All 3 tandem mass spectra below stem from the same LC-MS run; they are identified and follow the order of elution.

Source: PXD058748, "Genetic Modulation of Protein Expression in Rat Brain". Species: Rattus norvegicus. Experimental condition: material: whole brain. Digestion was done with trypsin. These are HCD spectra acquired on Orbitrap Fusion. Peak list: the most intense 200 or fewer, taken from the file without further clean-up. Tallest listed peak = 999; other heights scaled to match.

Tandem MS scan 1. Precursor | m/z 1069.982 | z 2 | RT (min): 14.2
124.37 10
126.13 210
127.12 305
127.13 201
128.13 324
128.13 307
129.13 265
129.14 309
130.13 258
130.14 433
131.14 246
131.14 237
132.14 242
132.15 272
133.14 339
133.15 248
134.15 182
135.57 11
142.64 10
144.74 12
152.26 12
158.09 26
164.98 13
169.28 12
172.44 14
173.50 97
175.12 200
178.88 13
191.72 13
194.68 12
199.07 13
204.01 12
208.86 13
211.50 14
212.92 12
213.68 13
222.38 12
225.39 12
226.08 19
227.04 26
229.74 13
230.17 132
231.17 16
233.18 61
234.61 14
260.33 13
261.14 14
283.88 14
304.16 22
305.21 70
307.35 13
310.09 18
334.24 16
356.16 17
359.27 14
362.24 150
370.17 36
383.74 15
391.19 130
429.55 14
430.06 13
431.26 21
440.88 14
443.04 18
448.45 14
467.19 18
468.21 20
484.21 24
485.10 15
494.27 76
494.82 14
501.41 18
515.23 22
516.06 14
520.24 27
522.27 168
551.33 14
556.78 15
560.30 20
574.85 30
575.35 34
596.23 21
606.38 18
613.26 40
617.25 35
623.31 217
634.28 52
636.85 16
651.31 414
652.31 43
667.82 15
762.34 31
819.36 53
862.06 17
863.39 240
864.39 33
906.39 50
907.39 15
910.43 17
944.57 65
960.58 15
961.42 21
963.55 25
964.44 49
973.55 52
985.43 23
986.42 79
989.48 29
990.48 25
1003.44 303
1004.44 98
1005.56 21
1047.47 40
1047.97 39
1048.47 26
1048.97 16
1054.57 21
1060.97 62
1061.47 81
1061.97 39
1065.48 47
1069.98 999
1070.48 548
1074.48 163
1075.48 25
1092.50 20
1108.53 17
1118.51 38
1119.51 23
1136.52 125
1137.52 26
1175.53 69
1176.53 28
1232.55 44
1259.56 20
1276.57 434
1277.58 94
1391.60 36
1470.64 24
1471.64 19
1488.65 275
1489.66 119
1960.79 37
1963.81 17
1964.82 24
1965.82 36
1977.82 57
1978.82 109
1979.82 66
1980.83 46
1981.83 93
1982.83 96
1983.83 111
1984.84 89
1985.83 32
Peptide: (+304.21)-GC(+57.02)EPDTTAPSGQNESER
Certainty: very strong, 99%
Peak identities: [(126.13, "tag reporter"), (127.12, "tag reporter"), (127.13, "tag reporter"), (128.13, "tag reporter"), (128.13, "tag reporter"), (129.13, "tag reporter"), (129.14, "tag reporter"), (130.13, "tag reporter"), (130.14, "tag reporter"), (131.14, "tag reporter"), (131.14, "tag reporter"), (132.14, "tag reporter"), (132.15, "tag reporter"), (133.14, "tag reporter"), (133.15, "tag reporter"), (134.15, "tag reporter"), (158.09, "y1-NH3"), (175.12, "y1"), (304.16, "y2"), (305.21, "tag ion"), (334.24, "a1"), (362.24, "b1"), (370.17, "internal PSGQ"), (391.19, "y3"), (484.21, "internal PSGQN"), (494.27, "a2"), (520.24, "y4"), (522.27, "b2"), (613.26, "internal PSGQNE"), (617.25, "y5-NH3"), (623.31, "a3"), (634.28, "y5"), (651.31, "b3"), (652.31, "b3 isotope"), (762.34, "y6"), (819.36, "y7"), (863.39, "b5"), (864.39, "b5 isotope"), (906.39, "y8"), (907.39, "y8 isotope"), (964.44, "b6"), (985.43, "y9-H2O"), (986.42, "y9-NH3"), (1003.44, "y9"), (1004.44, "y9 isotope"), (1047.47, "b7-H2O"), (1048.47, "b7-H2O isotope"), (1060.97, "precursor-H2O^2+"), (1061.47, "precursor-H2O^2+ isotope"), (1061.97, "precursor-H2O^2+ 2nd isotope"), (1065.48, "b7"), (1069.98, "precursor^2+"), (1070.48, "precursor^2+ isotope"), (1074.48, "y10"), (1075.48, "y10 isotope"), (1108.53, "a8"), (1118.51, "b8-H2O"), (1119.51, "b8-H2O isotope"), (1136.52, "b8"), (1137.52, "b8 isotope"), (1175.53, "y11"), (1176.53, "y11 isotope"), (1259.56, "y12-NH3"), (1276.57, "y12"), (1277.58, "y12 isotope"), (1391.60, "y13"), (1470.64, "y14-H2O"), (1471.64, "y14-H2O isotope"), (1488.65, "y14"), (1489.66, "y14 isotope")]

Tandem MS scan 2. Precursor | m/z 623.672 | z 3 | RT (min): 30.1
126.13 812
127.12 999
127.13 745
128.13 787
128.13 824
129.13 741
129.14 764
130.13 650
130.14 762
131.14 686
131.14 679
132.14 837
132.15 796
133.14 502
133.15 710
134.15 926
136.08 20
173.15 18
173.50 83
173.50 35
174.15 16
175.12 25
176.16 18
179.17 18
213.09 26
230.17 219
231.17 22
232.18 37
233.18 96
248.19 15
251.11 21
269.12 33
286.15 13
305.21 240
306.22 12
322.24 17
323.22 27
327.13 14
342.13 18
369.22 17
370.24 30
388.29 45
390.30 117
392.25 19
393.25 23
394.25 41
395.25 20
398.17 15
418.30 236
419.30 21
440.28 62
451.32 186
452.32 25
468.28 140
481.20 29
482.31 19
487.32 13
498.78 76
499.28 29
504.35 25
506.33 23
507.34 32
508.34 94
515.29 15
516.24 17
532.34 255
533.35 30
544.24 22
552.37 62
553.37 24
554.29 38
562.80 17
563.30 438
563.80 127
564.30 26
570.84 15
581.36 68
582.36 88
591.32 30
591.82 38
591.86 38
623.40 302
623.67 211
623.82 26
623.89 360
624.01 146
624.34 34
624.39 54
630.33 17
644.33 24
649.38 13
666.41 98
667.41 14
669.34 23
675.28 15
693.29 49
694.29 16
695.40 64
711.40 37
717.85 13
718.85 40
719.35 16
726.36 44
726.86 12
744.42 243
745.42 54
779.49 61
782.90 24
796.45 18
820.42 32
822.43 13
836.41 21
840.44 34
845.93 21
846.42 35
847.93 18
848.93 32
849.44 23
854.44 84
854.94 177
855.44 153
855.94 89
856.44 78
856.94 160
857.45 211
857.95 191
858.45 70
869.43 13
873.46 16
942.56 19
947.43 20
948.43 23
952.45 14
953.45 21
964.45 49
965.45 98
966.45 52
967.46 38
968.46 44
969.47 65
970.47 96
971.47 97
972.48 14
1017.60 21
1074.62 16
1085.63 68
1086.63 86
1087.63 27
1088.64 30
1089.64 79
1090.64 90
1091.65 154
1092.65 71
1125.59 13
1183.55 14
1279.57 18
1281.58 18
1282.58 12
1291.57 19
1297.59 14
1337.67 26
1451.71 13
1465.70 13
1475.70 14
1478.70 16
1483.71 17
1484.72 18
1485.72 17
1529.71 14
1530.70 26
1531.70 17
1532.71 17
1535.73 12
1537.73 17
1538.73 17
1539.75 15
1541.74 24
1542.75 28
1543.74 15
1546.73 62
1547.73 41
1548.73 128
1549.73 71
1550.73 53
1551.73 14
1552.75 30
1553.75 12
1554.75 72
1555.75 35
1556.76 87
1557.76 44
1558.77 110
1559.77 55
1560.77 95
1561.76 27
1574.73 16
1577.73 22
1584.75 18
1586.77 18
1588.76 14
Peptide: (+304.21)-INPDEREEMK(+304.21)
Certainty: very strong, 99%
Peak identities: [(126.13, "tag reporter"), (127.12, "tag reporter"), (127.13, "tag reporter"), (128.13, "tag reporter"), (128.13, "tag reporter"), (129.13, "tag reporter"), (129.14, "tag reporter"), (130.13, "tag reporter"), (130.14, "tag reporter"), (131.14, "tag reporter"), (131.14, "tag reporter"), (132.14, "tag reporter"), (132.15, "tag reporter"), (133.14, "tag reporter"), (133.15, "tag reporter"), (134.15, "tag reporter"), (305.21, "tag ion"), (306.22, "tag ion isotope"), (327.13, "internal NPD"), (342.13, "internal PDE"), (390.30, "a1"), (418.30, "b1"), (419.30, "b1 isotope"), (451.32, "y1"), (452.32, "y1 isotope"), (498.78, "y5^2+"), (499.28, "y5^2+ isotope"), (504.35, "a2"), (515.29, "b6^2+"), (532.34, "b2"), (533.35, "b2 isotope"), (544.24, "internal EREE"), (554.29, "y6-H2O^2+"), (563.30, "y6^2+"), (563.80, "y6^2+ isotope"), (564.30, "y6^2+ 2nd isotope"), (582.36, "y2"), (623.67, "precursor^3+"), (624.01, "precursor^3+ isotope"), (624.34, "precursor^3+ 2nd isotope"), (644.33, "b8^2+"), (669.34, "y8^2+"), (711.40, "y3"), (717.85, "y9-NH3^2+"), (726.36, "y9^2+"), (726.86, "y9^2+ isotope"), (744.42, "b4"), (745.42, "b4 isotope"), (822.43, "y4-H2O"), (840.44, "y4"), (873.46, "b5"), (1125.59, "y6"), (1337.67, "y8"), (1451.71, "y9")]

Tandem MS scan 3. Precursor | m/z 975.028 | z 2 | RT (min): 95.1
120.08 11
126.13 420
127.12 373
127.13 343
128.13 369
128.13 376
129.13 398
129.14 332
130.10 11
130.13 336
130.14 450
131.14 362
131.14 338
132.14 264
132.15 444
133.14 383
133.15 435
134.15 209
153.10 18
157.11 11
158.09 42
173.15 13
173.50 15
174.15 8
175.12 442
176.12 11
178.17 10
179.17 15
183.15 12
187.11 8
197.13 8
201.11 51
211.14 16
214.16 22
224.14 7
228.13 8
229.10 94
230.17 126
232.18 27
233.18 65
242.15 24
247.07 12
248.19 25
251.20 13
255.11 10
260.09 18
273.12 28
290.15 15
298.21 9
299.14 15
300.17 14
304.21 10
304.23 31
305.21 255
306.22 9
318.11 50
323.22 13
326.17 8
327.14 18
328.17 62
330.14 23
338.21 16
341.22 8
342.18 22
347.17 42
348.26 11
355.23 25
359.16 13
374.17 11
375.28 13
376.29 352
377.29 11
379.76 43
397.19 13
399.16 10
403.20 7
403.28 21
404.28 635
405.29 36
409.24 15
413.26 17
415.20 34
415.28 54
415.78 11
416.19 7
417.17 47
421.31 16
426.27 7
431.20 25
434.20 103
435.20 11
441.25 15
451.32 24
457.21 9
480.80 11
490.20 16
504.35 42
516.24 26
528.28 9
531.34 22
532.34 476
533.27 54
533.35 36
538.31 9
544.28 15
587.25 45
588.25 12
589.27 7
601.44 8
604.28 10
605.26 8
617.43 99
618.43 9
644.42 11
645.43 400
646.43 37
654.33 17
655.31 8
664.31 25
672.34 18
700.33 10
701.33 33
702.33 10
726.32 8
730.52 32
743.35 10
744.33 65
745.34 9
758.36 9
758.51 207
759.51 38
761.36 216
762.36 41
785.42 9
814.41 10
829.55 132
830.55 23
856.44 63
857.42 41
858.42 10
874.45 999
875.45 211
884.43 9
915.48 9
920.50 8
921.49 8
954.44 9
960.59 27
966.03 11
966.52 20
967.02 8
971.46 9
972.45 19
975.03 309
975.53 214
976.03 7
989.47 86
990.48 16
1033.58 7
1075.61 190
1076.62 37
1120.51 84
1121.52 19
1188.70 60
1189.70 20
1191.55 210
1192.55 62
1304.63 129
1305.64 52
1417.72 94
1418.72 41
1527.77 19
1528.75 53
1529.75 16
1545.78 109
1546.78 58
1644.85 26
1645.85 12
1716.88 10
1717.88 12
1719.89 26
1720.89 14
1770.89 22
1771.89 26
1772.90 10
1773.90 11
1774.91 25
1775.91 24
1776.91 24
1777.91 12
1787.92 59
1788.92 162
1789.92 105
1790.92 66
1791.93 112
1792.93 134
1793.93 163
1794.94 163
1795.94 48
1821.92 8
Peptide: (+304.21)-VQLIAMDLPMVSGDR
Certainty: very strong, 99%
Peak identities: [(126.13, "tag reporter"), (127.12, "tag reporter"), (127.13, "tag reporter"), (128.13, "tag reporter"), (128.13, "tag reporter"), (129.13, "tag reporter"), (129.14, "tag reporter"), (130.13, "tag reporter"), (130.14, "tag reporter"), (131.14, "tag reporter"), (131.14, "tag reporter"), (132.14, "tag reporter"), (132.15, "tag reporter"), (133.14, "tag reporter"), (133.15, "tag reporter"), (134.15, "tag reporter"), (157.11, "y1-H2O"), (158.09, "y1-NH3"), (175.12, "y1"), (176.12, "y1 isotope"), (183.15, "internal LP-CO"), (187.11, "internal VS"), (201.11, "internal PM-CO"), (211.14, "internal LP"), (214.16, "internal QL-CO"), (229.10, "internal PM"), (242.15, "internal QL"), (247.07, "internal MD"), (260.09, "internal SGD"), (273.12, "y2-NH3"), (290.15, "y2"), (298.21, "internal LIA"), (305.21, "tag ion"), (306.22, "tag ion isotope"), (318.11, "internal AMD"), (326.17, "internal DLP"), (328.17, "internal PMV"), (330.14, "y3-NH3"), (342.18, "internal LPM"), (347.17, "y3"), (355.23, "internal QLI"), (359.16, "internal VSGD"), (376.29, "a1"), (377.29, "a1 isotope"), (404.28, "b1"), (405.29, "b1 isotope"), (415.20, "internal PMVS"), (416.19, "y4-H2O"), (417.17, "y4-NH3"), (426.27, "internal QLIA"), (431.20, "internal IAMD"), (434.20, "y4"), (435.20, "y4 isotope"), (441.25, "internal LPMV"), (457.21, "internal MDLP"), (504.35, "a2"), (516.24, "y5-NH3"), (532.34, "b2"), (533.27, "y5"), (533.35, "b2 isotope"), (587.25, "internal PMVSGD"), (588.25, "internal PMVSGD isotope"), (617.43, "a3"), (618.43, "a3 isotope"), (645.43, "b3"), (646.43, "b3 isotope"), (664.31, "y6"), (730.52, "a4"), (743.35, "y7-H2O"), (744.33, "y7-NH3"), (745.34, "y7-NH3 isotope"), (758.51, "b4"), (759.51, "b4 isotope"), (761.36, "y7"), (762.36, "y7 isotope"), (829.55, "b5"), (830.55, "b5 isotope"), (856.44, "y8-H2O"), (857.42, "y8-NH3"), (858.42, "y8-NH3 isotope"), (874.45, "y8"), (875.45, "y8 isotope"), (960.59, "b6"), (966.03, "precursor-H2O^2+"), (966.52, "precursor-NH3^2+"), (967.02, "precursor-NH3^2+ isotope"), (971.46, "y9-H2O"), (972.45, "y9-NH3"), (975.03, "precursor^2+"), (975.53, "precursor^2+ isotope"), (976.03, "precursor^2+ 2nd isotope"), (989.47, "y9"), (990.48, "y9 isotope"), (1075.61, "b7"), (1076.62, "b7 isotope"), (1120.51, "y10"), (1121.52, "y10 isotope"), (1188.70, "b8"), (1189.70, "b8 isotope"), (1191.55, "y11"), (1192.55, "y11 isotope"), (1304.63, "y12"), (1305.64, "y12 isotope"), (1417.72, "y13"), (1418.72, "y13 isotope"), (1527.77, "y14-H2O"), (1528.75, "y14-NH3"), (1529.75, "y14-NH3 isotope"), (1545.78, "y14"), (1546.78, "y14 isotope")]